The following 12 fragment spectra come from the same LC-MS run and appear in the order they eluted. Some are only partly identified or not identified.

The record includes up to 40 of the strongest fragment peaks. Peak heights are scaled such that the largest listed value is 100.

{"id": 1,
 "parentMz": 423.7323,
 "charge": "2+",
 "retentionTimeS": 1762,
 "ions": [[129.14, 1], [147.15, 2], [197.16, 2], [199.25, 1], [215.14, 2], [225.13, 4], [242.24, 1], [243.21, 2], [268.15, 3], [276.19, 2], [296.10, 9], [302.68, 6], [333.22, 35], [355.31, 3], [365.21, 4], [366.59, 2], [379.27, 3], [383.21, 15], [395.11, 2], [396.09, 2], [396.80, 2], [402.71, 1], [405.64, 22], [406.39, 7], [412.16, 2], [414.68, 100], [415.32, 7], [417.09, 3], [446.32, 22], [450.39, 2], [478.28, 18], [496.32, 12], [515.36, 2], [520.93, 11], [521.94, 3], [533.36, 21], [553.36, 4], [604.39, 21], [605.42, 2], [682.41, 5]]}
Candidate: ELASLGEK 0.99
Molecular formula: C36H63N9O14 | Intensity explained: 71% | Bonds covered: 6 of 7 | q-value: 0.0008
Labelled peaks: y1 at 147.15, b2-H2O at 225.13, y2 at 276.19, b3-H2O at 296.10, y6++ at 302.68, y3 at 333.22, b4-H2O at 383.21, precursor-H2O++ at 414.68, y4 at 446.32, b5-H2O at 496.32, y5-H2O at 515.36, y5 at 533.36, b6-H2O at 553.36, y6 at 604.39, y6 M+1 at 605.42, b7-H2O at 682.41

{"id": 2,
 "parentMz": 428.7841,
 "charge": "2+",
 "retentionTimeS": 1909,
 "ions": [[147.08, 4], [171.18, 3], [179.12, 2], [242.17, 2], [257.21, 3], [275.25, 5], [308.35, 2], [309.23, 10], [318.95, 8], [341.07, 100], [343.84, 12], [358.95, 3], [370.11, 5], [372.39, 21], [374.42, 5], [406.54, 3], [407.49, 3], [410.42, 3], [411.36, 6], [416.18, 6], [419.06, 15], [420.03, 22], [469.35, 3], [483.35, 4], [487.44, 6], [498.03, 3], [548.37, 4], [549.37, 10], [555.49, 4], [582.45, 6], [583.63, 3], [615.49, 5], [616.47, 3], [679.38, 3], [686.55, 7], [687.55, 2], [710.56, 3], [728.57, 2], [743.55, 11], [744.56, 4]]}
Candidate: LGAQIVKK 0.99
Molecular formula: C39H73N11O10 | Intensity explained: 40% | Bonds covered: 7 of 7 | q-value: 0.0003
Labelled peaks: y1 at 147.08, b2 at 171.18, b3 at 242.17, y2 at 275.25, y5++ at 308.35, y6++ at 343.84, y7++ at 372.39, y3 at 374.42, precursor-H2O++ at 420.03, b5 at 483.35, y4 at 487.44, b6 at 582.45, b6 M+1 at 583.63, y5 at 615.49, y5 M+1 at 616.47, y6 at 686.55, y6 M+1 at 687.55, b7 at 710.56, y7 at 743.55, y7 M+1 at 744.56

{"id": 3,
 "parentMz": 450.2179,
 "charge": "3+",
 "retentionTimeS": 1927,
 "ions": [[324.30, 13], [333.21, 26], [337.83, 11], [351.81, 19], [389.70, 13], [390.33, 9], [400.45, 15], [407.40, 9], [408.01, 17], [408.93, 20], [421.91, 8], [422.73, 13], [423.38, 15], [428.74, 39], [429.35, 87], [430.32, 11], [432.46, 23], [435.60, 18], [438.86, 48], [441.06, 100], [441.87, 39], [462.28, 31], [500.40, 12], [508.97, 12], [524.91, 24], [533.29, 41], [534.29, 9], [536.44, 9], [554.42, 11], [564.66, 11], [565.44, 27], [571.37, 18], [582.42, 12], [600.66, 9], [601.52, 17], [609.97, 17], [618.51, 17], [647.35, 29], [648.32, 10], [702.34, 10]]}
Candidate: IKEAEMNAEADK 0.99
Molecular formula: C55H93N15O22S | Intensity explained: 32% | Bonds covered: 6 of 11 | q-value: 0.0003
Labelled peaks: y6++ at 324.30, y3 at 333.21, b6++ at 351.81, y7++ at 389.70, b7++ at 408.93, y4 at 462.28, b9++ at 508.97, y5 at 533.29, y5 M+1 at 534.29, y10++ or b5-NH3 at 554.42, b5 at 571.37, y11++ at 618.51, y6 at 647.35, y6 M+1 at 648.32, b6 at 702.34

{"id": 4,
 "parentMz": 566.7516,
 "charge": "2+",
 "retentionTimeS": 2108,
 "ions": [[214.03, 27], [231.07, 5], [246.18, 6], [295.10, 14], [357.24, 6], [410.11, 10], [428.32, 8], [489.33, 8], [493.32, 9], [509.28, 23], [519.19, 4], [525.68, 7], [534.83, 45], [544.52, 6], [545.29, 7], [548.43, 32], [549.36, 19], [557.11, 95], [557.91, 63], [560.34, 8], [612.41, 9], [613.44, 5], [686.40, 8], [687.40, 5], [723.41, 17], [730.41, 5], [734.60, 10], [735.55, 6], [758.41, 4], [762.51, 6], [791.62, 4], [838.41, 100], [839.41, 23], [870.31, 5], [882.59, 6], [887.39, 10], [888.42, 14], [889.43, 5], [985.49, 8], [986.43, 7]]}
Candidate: FM[Oxidation]DYANEVK 0.99
Molecular formula: C50H73N11O17S | Intensity explained: 37% | Bonds covered: 8 of 8 | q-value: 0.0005
Labelled peaks: y2 at 246.18, b2 at 295.10, y3-H2O at 357.24, b3 at 410.11, y4 at 489.33, y8++ at 493.32, a4 at 545.29, y5 at 560.34, y6 at 723.41, a6 at 730.41, b6 at 758.41, y7 at 838.41, y7 M+1 at 839.41, b7-NH3 at 870.31, b7 at 887.39, y8 at 985.49, b8 at 986.43

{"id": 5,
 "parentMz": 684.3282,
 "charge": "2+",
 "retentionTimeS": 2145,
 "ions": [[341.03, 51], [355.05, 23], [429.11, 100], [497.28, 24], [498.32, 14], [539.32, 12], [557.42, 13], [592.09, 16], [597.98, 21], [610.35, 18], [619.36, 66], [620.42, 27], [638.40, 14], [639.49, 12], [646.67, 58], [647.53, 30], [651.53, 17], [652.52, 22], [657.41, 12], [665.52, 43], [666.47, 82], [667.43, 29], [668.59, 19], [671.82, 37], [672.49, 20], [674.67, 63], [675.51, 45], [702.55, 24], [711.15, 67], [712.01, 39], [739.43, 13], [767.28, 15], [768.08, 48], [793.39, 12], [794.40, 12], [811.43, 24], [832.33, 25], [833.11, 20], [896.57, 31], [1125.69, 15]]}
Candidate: IENSLQPYEM[Oxidation]K 0.60
Labelled peaks: b5-H2O at 539.32, b5 at 557.42, a6 at 657.41, y6-H2O at 793.39, y6-NH3 at 794.40, y6 at 811.43, y9 at 1125.69

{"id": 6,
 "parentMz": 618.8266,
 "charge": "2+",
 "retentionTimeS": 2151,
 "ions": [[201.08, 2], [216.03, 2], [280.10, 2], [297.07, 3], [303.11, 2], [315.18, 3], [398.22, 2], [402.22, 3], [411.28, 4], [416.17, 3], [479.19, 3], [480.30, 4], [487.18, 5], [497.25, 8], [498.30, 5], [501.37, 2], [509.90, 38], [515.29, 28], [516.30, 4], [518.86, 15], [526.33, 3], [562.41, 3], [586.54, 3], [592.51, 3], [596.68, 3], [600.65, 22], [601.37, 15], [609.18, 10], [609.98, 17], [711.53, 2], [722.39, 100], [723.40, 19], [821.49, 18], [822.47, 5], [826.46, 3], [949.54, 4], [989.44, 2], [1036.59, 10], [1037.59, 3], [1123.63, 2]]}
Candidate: LSSQVPVDYTK 0.99
Molecular formula: C55H89N13O19 | Intensity explained: 78% | Bonds covered: 8 of 10 | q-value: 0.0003
Labelled peaks: b2 at 201.08, b4-H2O at 398.22, y7-H2O++ at 402.22, y3 at 411.28, b4 at 416.17, b5-H2O at 497.25, y9-H2O++ at 509.90, b5 at 515.29, b5 M+1 at 516.30, y9++ at 518.86, y4 at 526.33, y10++ at 562.41, precursor-H2O++ at 609.98, b7 at 711.53, y6 at 722.39, y6 M+1 at 723.40, y7 at 821.49, y7 M+1 at 822.47, b8 at 826.46, y8 at 949.54, b9 at 989.44, y9 at 1036.59, y9 M+1 at 1037.59, y10 at 1123.63

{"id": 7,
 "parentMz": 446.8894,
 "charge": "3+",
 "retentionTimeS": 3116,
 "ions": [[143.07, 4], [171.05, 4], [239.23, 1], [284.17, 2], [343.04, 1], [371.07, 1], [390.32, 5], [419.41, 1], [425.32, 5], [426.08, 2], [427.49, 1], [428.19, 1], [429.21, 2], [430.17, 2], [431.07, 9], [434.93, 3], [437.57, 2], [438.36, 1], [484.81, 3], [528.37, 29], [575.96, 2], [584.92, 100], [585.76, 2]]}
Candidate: GLISDEERYEK 0.90
Molecular formula: C57H91N15O22 | Intensity explained: 78% | Bonds covered: 3 of 10 | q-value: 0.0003
Labelled peaks: a2 at 143.07, b2 at 171.05, y9+++ at 390.32, y7++ at 484.81, y8++ at 528.37, y9++ at 584.92

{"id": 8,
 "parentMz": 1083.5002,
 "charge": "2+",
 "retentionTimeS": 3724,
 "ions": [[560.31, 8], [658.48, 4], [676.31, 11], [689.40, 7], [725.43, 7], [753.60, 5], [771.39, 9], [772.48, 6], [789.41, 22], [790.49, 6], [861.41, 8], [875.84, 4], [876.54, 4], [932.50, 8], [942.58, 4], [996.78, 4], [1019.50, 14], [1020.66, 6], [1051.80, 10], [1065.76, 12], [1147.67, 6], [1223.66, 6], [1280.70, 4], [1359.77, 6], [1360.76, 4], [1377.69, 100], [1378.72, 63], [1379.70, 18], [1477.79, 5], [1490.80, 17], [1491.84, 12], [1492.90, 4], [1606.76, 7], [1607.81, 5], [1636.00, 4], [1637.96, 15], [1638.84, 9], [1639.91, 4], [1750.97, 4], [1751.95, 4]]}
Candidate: SSQIIM[Oxidation]LPGGFSAGDEPDGSGK 0.99
Molecular formula: C91H144N24O35S | Intensity explained: 82% | Bonds covered: 12 of 21 | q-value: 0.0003
Labelled peaks: y6 at 560.31, b6-H2O at 658.48, b6 at 676.31, y7 at 689.40, b7-H2O at 771.39, b7 at 789.41, b7 M+1 at 790.49, y9 at 861.41, y10 at 932.50, y20++ at 996.78, y11 at 1019.50, y11 M+1 at 1020.66, b11 at 1147.67, y13 at 1223.66, y14 at 1280.70, y15-H2O at 1359.77, y15-H2O M+1 at 1360.76, y15 at 1377.69, y15 M+1 at 1378.72, b15 at 1477.79, y16 at 1490.80, y16 M+1 at 1491.84, b16 at 1606.76, b16 M+1 at 1607.81, y17 at 1637.96, y17 M+1 at 1638.84, y18 at 1750.97, y18 M+1 at 1751.95

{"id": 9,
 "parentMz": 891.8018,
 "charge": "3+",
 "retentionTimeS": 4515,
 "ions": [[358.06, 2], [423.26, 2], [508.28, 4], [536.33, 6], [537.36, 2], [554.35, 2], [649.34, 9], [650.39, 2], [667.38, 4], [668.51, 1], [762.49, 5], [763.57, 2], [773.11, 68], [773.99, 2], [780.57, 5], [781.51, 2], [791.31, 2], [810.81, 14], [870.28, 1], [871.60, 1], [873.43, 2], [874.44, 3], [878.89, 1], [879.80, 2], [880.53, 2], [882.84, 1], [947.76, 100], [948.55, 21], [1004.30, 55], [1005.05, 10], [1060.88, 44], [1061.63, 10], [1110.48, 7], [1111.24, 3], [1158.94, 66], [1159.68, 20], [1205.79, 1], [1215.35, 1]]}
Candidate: EDLPVLLPTDVEFTGKGESPLTTSK 0.90
Molecular formula: C119H193N27O42 | Intensity explained: 80% | Bonds covered: 5 of 24 | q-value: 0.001
Labelled peaks: b5-H2O at 536.33, b5-H2O M+1 at 537.36, b5 at 554.35, b6-H2O at 649.34, b6-H2O M+1 at 650.39, b6 at 667.38, b6 M+1 at 668.51, b7-H2O at 762.49, b7-H2O M+1 at 763.57, y22+++ at 773.11, b7 at 780.57, b7 M+1 at 781.51, y23+++ at 810.81, y18++ at 947.76, y19++ at 1004.30, y20++ at 1060.88, y22++ at 1158.94

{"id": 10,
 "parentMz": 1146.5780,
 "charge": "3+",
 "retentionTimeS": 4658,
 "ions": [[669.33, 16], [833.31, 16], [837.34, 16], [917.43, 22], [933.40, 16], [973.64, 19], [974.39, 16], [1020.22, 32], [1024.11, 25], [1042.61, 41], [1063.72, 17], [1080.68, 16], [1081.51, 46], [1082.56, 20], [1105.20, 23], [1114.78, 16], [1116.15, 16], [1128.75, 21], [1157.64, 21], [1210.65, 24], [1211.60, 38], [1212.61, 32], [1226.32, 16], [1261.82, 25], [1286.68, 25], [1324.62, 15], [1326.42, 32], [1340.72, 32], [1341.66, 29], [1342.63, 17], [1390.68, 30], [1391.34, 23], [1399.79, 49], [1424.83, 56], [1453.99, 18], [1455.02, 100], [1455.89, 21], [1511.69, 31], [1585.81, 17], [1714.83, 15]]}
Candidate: ASEELGAEEAEIFEAHLLVLEDPELIGSAIDK 0.90
Molecular formula: C152H241N35O55 | Intensity explained: 52% | Bonds covered: 12 of 31 | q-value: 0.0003
Labelled peaks: b19++ at 1020.22, y10 at 1042.61, y20++ at 1105.20, y11 at 1157.64, b12-H2O at 1211.60, b12-H2O M+1 at 1212.61, y22++ at 1226.32, y23++ at 1261.82, y12 at 1286.68, y24++ at 1326.42, y25++ at 1390.68, y13 at 1399.79, b26++ at 1424.83, y27++ at 1455.02, y28++ at 1511.69

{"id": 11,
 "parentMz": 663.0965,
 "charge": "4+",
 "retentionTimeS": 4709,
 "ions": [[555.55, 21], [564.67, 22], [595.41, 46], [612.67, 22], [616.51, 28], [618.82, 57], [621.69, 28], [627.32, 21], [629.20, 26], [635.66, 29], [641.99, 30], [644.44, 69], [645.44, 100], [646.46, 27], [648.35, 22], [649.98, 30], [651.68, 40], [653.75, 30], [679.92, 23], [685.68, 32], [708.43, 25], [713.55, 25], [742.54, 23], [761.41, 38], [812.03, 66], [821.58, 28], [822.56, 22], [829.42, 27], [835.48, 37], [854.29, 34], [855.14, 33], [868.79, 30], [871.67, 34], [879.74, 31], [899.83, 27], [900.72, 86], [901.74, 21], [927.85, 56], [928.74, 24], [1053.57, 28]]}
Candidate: EMLQDIAILTGAQVISEELGYDLK 0.90
Molecular formula: C117H193N27O40S | Intensity explained: 20% | Bonds covered: 8 of 23 | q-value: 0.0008
Labelled peaks: y5 at 595.41, b12++ at 629.20, y6 at 708.43, b14++ at 742.54, y14++ at 761.41, y15++ at 812.03, y16++ at 868.79, y9 at 1053.57

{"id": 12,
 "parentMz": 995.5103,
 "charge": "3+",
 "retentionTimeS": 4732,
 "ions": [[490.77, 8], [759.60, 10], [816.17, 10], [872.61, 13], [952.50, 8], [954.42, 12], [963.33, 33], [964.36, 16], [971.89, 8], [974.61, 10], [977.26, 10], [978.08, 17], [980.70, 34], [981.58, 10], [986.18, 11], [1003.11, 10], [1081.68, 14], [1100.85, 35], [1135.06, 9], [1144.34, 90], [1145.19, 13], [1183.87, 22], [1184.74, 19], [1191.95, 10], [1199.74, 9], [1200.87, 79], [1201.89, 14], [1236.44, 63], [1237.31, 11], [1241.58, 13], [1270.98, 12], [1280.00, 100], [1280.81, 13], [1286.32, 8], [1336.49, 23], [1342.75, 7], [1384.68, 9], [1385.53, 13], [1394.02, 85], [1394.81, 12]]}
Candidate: VVDLSALSEEVVLIAHDLTPSDTATM[Oxidation]NK 0.90
Molecular formula: C128H214N32O47S | Intensity explained: 69% | Bonds covered: 13 of 27 | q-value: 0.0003
Labelled peaks: y9++ at 490.77, y14++ at 759.60, y15++ at 816.17, y16++ at 872.61, b18++ at 952.50, y18++ at 971.89, y9 at 980.70, y9 M+1 at 981.58, b19++ at 1003.11, y10 at 1081.68, y20++ at 1100.85, y21++ at 1144.34, y22-H2O++ at 1191.95, y22++ at 1200.87, y23++ at 1236.44, y24-H2O++ at 1270.98, y24++ at 1280.00, y25++ at 1336.49, y26++ at 1394.02

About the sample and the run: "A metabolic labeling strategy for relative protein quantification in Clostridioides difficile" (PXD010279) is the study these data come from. The biological source of the sample is Clostridioides difficile 630. The study establishes 15N metabolic labeling for relative protein quantification in Clostridioides difficile 630Δerm. Cytosolic proteomes of cells grown in complex medium (BHI) and two minimal media (CDMM, CDCM), harvested in late exponential and early stationary phase in biological triplicates, were spiked with a 15N-labelled heavy standard and compared with label-free quantification (NSAF, LFQ). Sample details: strain: 630Δerm; material: cells; extract: cytosolic protein fraction; medium: brain heart infusion (BHI) complex medium; time: late exponential phase; internal standard: 15N-labelled cells grown on 15N-CDCM. Proteins were digested with trypsin. Instrument: LTQ Orbitrap Velos (fragmentation by CID). Fragments were measured at unit resolution, so match them within 0.5 m/z.